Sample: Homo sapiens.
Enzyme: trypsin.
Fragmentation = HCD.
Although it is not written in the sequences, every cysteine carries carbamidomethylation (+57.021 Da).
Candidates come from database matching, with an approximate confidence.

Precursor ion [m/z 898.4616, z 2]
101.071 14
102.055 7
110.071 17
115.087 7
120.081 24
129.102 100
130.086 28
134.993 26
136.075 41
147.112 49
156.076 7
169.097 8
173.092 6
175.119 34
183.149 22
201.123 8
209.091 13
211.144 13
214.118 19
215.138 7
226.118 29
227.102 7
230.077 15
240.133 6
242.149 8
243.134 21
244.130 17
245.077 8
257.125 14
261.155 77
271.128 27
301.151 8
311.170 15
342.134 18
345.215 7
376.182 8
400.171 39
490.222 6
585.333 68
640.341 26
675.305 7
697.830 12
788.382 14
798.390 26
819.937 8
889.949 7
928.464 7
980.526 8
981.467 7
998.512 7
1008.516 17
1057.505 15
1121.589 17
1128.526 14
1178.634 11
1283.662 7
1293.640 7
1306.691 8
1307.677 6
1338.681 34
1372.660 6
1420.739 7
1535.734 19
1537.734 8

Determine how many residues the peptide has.
It has 15 residues.

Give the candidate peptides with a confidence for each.
(+42.01)-DLEIERPILGQNDNK
How sure: almost certain, 99%
Close rivals: nothing close

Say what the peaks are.
y(1) (147.112) | y(2) (261.155) | y(3) (376.182) | y(4) (490.222) | y(6) (675.305) | y(7) (788.382) | y(9) (998.512) | y(11) (1283.662) | y(14)++ (819.937) | b(2) (271.128) | b(3) (400.171) | b(6) (798.390) | b(8) (1008.516) | b(10) (1178.634) | b(11) (1306.691) | b(12) (1420.739) | b(13) (1535.734) | y(1)-H2O (129.102) | y(1)-NH3 (130.086) | y(2)-NH3 (244.130) | y(9)-H2O (980.526) | a(2) (243.134) | p-NH3++ (889.949) | imm Q (101.071) | imm E (102.055)

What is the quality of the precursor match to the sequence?
The calculated m/z is 898.4629, so the error is -1.4 ppm.

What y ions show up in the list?
y1, y2, y3, y4, y6, y7, y9, y11 and y14.

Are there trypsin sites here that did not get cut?
There are none.

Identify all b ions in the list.
b2, b3, b6, b8, b10, b11, b12 and b13.